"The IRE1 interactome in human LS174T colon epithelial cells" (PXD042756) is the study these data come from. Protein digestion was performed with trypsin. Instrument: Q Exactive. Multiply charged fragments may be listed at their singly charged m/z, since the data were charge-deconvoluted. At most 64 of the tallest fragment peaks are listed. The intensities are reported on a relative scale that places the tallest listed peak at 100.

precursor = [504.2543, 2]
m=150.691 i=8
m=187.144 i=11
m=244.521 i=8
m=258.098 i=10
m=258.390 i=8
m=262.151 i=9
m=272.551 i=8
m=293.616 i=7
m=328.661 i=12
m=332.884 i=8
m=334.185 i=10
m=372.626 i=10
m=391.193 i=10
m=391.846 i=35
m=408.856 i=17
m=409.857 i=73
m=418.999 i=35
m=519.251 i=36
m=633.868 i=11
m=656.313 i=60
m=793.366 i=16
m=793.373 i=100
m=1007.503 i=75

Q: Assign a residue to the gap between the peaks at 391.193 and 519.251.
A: Difference 128.058, in line with glutamine (Q) (residue mass 128.059).

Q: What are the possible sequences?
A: TLHHQESR
ID confidence: 99%

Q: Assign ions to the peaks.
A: 262.151 y2 | 391.193 y3 | 519.251 y4 | 656.313 y5 | 328.661 y5 2+ | 793.373 y6 | 334.185 b3-H2O | 187.144 a2 | 1007.503 precursor

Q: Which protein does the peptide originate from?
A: Plakophilin-2 (PKP2, Q99959), residues 177 to 184.

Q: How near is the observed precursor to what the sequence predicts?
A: The error is -0.4 ppm, given a calculated m/z of 504.2545.